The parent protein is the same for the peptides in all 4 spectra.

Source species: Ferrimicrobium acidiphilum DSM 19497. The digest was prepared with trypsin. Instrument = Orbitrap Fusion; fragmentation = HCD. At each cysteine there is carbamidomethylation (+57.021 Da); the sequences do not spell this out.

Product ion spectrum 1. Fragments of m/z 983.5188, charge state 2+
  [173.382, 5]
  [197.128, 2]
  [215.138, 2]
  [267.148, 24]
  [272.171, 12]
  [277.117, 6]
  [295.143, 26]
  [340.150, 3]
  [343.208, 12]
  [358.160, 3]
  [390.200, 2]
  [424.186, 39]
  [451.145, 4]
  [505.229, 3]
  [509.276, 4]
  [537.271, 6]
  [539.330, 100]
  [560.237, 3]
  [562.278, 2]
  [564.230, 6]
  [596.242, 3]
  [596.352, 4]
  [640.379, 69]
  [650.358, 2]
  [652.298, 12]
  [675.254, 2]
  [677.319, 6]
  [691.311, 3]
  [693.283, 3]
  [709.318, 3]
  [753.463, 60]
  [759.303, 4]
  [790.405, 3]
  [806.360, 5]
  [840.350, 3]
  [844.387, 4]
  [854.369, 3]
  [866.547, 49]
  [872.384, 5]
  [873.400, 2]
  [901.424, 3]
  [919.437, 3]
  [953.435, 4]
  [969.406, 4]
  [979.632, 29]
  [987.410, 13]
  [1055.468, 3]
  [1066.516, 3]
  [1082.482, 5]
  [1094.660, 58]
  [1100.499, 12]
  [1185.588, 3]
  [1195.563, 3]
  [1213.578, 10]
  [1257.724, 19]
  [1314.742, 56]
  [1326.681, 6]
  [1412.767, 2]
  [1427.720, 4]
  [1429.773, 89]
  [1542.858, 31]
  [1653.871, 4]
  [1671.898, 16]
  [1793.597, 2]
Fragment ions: 272.171 is y2 +PR, 343.208 is y3 +A, 539.330 is y5 +PV, 640.379 is y6 +T, 753.463 is y7 +L, 866.547 is y8 +L, 979.632 is y9 +L, 1094.660 is y10 +D, 1257.724 is y11 +Y, 1314.742 is y12 +G, 1429.773 is y13 +D, 1542.858 is y14 +I, 1671.898 is y15 +E, 295.143 is b2 +FF, 424.186 is b3 +E, 537.271 is b4 +I, 652.298 is b5 +D, 709.318 is b6 +G, 872.384 is b7 +Y, 987.410 is b8 +D, 1100.499 is b9 +L, 1213.578 is b10 +L, 1427.720 is b12 +LT, 691.311 is b6-H2O, 854.369 is b7-H2O, 969.406 is b8-H2O, 1082.482 is b9-H2O, 1195.563 is b10-H2O, 267.148 is a2, 509.276 is a4, 844.387 is a7, 1185.588 is a10, 197.128 is PV internal, 215.138 is LT internal, 277.117 is FE internal, 340.150 is EID-H2O internal, 358.160 is EID internal, 390.200 is FEI internal, 451.145 is DGYD internal, 505.229 is FEID internal
Suggested sequence: FFEIDGYDLLLTPVAPR
Conf.: 0.99

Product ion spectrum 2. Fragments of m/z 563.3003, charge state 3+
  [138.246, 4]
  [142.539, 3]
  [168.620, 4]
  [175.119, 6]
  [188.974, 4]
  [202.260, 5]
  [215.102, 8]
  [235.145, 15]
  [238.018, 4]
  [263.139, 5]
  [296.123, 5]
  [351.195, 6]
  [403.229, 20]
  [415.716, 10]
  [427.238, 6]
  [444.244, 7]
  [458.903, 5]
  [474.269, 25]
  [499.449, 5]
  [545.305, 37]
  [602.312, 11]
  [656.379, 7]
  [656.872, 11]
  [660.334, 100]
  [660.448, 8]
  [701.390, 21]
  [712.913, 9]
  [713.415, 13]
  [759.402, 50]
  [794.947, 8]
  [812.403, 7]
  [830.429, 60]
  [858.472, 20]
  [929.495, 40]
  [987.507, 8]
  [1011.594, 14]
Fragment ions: 175.119 is y1 +R, 403.229 is y3 +ID, 474.269 is y4 +A, 545.305 is y5 +A, 660.334 is y6 +D, 759.402 is y7 +V, 858.472 is y8 +V, 987.507 is y9 +E, 444.244 is b4, 602.312 is b6 +SA, 701.390 is b7 +V, 351.195 is b7++, 830.429 is b8 +E, 415.716 is b8++, 929.495 is b9 +V, 812.403 is b8-H2O, 215.102 is VD internal
Suggested sequence: SKEVSAVEVVDAAIDR
Conf.: 0.99

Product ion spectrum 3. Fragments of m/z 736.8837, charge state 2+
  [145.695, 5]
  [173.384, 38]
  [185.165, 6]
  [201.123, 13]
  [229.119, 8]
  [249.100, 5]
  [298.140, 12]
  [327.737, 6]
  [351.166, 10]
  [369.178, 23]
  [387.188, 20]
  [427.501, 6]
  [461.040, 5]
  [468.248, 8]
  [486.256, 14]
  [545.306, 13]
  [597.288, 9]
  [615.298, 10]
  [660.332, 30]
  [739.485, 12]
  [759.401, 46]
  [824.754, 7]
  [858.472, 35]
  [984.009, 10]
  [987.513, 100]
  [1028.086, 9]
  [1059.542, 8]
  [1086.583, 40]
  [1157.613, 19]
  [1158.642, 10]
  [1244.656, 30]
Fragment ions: 545.306 is y5, 660.332 is y6 +D, 759.401 is y7 +V, 858.472 is y8 +V, 987.513 is y9 +E, 1086.583 is y10 +V, 1157.613 is y11 +A, 1244.656 is y12 +S, 229.119 is b2 +EV, 387.188 is b4 +SA, 486.256 is b5 +V, 615.298 is b6 +E, 298.140 is b3-H2O, 369.178 is b4-H2O, 468.248 is b5-H2O, 597.288 is b6-H2O, 201.123 is a2
Suggested sequence: EVSAVEVVDAAIDR
Conf.: 0.99

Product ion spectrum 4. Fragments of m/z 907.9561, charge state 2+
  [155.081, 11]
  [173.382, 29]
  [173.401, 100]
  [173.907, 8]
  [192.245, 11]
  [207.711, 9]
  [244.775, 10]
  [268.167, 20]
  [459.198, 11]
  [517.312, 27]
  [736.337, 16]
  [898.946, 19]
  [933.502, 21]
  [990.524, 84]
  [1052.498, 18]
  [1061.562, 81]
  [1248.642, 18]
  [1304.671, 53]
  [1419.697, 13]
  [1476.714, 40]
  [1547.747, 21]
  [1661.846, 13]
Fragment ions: 517.312 is y5, 933.502 is y9, 990.524 is y10 +G, 1061.562 is y11 +A, 1304.671 is y13 +GW, 1419.697 is y14 +D, 1476.714 is y15 +G, 1547.747 is y16 +A, 155.081 is b2 +GP, 268.167 is b3 +L, 736.337 is b8-H2O, 898.946 is p-H2O++
Suggested sequence: GPLAGDGWAGSTIDGALTR
Conf.: 0.99

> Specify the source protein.
6-aminohexanoate-cyclic-dimer hydrolase (nylA1, A0A0D8FVF4).

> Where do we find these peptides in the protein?
SKEVSAVEVVDAAIDR (18-33), EVSAVEVVDAAIDR (20-33), GPLAGDGWAGSTIDGALTR (197-215), FFEIDGYDLLLTPVAPR (374-390).

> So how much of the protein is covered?
11% coverage, from 52 of 482 residues.